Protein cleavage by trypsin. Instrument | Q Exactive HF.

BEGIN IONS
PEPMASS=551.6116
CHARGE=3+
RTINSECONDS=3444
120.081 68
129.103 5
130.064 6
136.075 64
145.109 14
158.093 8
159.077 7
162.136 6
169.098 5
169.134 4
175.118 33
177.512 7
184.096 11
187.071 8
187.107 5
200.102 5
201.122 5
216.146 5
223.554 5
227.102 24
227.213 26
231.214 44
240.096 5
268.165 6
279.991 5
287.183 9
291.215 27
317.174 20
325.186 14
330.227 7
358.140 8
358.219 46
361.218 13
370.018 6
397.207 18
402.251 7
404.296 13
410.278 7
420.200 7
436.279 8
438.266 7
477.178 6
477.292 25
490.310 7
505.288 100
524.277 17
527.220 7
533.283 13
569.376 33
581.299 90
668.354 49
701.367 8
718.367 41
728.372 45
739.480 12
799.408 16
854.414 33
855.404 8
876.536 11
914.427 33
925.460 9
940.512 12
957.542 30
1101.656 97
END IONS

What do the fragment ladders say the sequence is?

The precursor sits at m/z 551.6116 with charge 3+, so the neutral mass is 1651.813 Da.

y series, C-terminal residue first, counted from water plus a proton (19.018):
y1 175.118: +156.100 = R
y3 361.218: +186.100 = a mass that would fit S + V
y4 524.277: +163.059 = Y
y5 581.299: +57.022 = G
y6 728.372: +147.073 = F
y7 799.408: +71.036 = A
y8 914.427: +115.019 = D
Spacing between the final y ion and MH+: 738.39 = a gap that this step does not resolve

Here is the b series, read from the N-terminus and starting from a proton (1.007):
b1 216.146: +215.139 = A with the terminal +144.10
b2 287.183: +71.037 = A
b3 358.219: +71.036 = A
b4 505.288: +147.069 = F
b5 668.354: +163.066 = Y
b ion 854.414: +186.060 = a mass that would fit W, or A + D, or E + G
b ion 925.460: +71.046 = A

Across the two ladders, b 668.354 to the complement of y 914.427: 71.05 = A

Combined: [+144.1021]-AAAFYADAFGY[186.100]R. These steps give only the mass of each gap.

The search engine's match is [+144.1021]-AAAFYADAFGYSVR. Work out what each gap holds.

186.100 = SV (calculated 186.100)
Peptide mass: 1651.812 Da (calculated).

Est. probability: 99%
Ions assigned: 505.288 (b4) | 581.299 (y5) | 120.081 (immonium F) | 136.075 (immonium Y) | 668.354 (b5) | 358.219 (b3) | 728.372 (y6) | 914.427 (y8) | 854.414 (b7) | 175.118 (y1) | 477.292 (a4) | 524.277 (y4) | 799.408 (y7) | 145.109 (tag ion) | 361.218 (y3) | 925.460 (b8) | 287.183 (b2) | 187.071 (int(AD)) | 158.093 (y1-NH3) | 159.077 (int(AD-CO)) | 330.227 (a3) | 187.107 (int(SV)) | 216.146 (b1) | 169.098 (int(SV-H2O))